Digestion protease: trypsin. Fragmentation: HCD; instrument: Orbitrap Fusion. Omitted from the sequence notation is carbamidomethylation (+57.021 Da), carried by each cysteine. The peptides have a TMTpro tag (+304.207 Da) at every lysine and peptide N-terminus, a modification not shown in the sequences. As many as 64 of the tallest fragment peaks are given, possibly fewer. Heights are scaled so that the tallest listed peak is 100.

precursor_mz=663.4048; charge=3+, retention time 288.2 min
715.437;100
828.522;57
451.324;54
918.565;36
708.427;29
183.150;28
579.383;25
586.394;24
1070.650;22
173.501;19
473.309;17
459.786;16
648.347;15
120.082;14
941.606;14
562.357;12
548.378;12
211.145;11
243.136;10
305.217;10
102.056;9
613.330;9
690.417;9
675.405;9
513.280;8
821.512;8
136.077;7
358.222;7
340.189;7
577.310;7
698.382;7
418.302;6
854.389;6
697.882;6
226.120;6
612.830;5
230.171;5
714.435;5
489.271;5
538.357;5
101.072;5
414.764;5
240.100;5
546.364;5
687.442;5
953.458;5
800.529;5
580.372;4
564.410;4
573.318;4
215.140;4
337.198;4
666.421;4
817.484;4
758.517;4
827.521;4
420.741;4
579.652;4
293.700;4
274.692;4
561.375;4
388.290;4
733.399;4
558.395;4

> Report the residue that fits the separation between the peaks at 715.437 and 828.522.
The observed gap, 113.085, agrees with the residue mass of leucine or isoleucine (L/I), 113.084.

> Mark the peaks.
b4: 715.437
b5: 828.522
y1: 451.324
y5: 918.565
y3: 708.427
PI-CO internal: 183.150
y2: 579.383
b3: 586.394
b7: 1070.650
b2: 473.309
y5(2+): 459.786
b6: 941.606
y2-NH3: 562.357
PI internal: 211.145
LE internal: 243.136
whole tag: 305.217
imm E: 102.056
y3-H2O: 690.417
y4: 821.512
LEP internal: 340.189
imm Q: 101.072
a4: 687.442
a5: 800.529
LE-CO internal: 215.140
y2-H2O: 561.375
a3: 558.395

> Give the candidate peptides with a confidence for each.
{"PALELLEPIEQK": 0.99}

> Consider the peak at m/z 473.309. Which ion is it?
That peak, m/z 473.309, is b2: the first 2 residues (PA), charge 1+.

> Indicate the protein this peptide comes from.
Rab GDP dissociation inhibitor beta (Gdi2, Q61598), residues 368 to 379.

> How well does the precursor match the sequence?
The calculated m/z is 663.4023, so the error is +3.8 ppm.